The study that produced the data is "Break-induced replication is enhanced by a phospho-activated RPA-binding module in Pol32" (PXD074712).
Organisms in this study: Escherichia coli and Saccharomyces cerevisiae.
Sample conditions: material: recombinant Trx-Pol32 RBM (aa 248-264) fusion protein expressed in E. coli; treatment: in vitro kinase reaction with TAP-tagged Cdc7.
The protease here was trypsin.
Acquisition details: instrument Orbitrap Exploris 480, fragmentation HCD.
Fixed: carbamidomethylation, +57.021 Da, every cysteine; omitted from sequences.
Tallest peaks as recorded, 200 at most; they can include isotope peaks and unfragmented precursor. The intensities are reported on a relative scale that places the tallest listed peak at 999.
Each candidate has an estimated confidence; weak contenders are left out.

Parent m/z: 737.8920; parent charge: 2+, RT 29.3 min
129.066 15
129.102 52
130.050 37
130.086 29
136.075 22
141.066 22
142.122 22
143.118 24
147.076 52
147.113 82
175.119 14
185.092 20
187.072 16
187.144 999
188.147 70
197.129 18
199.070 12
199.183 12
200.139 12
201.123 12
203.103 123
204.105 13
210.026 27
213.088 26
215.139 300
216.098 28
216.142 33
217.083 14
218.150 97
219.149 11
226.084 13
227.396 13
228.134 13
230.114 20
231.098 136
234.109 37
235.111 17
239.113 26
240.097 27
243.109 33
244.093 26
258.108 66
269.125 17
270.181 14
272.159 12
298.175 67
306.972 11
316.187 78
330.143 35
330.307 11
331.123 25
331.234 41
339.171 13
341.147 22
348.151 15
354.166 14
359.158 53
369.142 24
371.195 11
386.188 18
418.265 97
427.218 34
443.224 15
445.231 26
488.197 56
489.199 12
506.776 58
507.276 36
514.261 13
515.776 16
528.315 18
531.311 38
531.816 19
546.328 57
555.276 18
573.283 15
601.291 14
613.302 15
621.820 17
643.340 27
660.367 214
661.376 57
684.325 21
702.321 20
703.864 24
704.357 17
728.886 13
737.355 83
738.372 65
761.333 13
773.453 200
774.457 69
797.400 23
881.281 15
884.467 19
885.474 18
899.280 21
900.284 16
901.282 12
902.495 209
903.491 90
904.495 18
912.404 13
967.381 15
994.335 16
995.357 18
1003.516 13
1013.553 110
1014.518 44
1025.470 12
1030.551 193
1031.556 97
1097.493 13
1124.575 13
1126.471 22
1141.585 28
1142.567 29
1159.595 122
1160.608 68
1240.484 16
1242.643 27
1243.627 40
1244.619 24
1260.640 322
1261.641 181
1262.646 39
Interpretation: TITEQEINQSLAK
P(correct): 0.99
Lower-ranked matches: nothing close
Modified residues: none
Formula: C62H107N17O24
Monoisotopic mass: 1473.7675 Da
Explained intensity: 79%
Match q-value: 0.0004
Termini: one end was not made by the enzyme
Residues whose order the peaks leave open: T1-I2
Assigned peaks: 147.113 (y1) | 218.150 (y2) | 331.234 (y3) | 418.265 (y4) | 546.328 (y5) | 660.367 (y6) | 773.453 (y7) | 902.495 (y8) | 1030.551 (y9) | 515.776 (y9++) | 1159.595 (y10) | 1260.640 (y11) | 215.139 (b2) | 316.187 (b3) | 445.231 (b4) | 573.283 (b5) | 129.102 (y1-H2O) | 130.086 (y1-NH3) | 200.139 (y2-H2O) | 201.123 (y2-NH3) | 528.315 (y5-H2O) | 643.340 (y6-NH3) | 506.776 (y9-H2O++) | 1141.585 (y10-H2O) | 1142.567 (y10-NH3) | 1242.643 (y11-H2O) | 1243.627 (y11-NH3) | 621.820 (y11-H2O++) | 197.129 (b2-H2O) | 298.175 (b3-H2O) | 427.218 (b4-H2O) | 555.276 (b5-H2O) | 684.325 (b6-H2O) | 797.400 (b7-H2O) | 187.144 (a2) | 728.886 (p-H2O++) | 203.103 (internal TE-CO) | 213.088 (internal TE-H2O) | 216.098 (internal QS) | 228.134 (internal IN) | 230.114 (internal EQ-CO) | 231.098 (internal TE) | 240.097 (internal EQ-H2O) | 243.109 (internal NQ) | 258.108 (internal EQ) | 272.159 (internal SLA) | 330.143 (internal NQS) | 341.147 (internal TEQ-H2O) | 359.158 (internal TEQ) | 371.195 (internal QEI) | 443.224 (internal INQS) | 488.197 (internal TEQE) | 188.147 (a2 iso1) | 204.105 (internal TE-CO iso1) | 216.142 (b2 iso1) | 489.199 (internal TEQE iso1) | 507.276 (y9-H2O++ iso1) | 661.376 (y6 iso1) | 774.457 (y7 iso1) | 903.491 (y8 iso1) | 904.495 (y8 iso2) | 1031.556 (y9 iso1) | 1160.608 (y10 iso1) | 1244.619 (y11-NH3 iso1) | 1261.641 (y11 iso1) | 1262.646 (y11 iso2)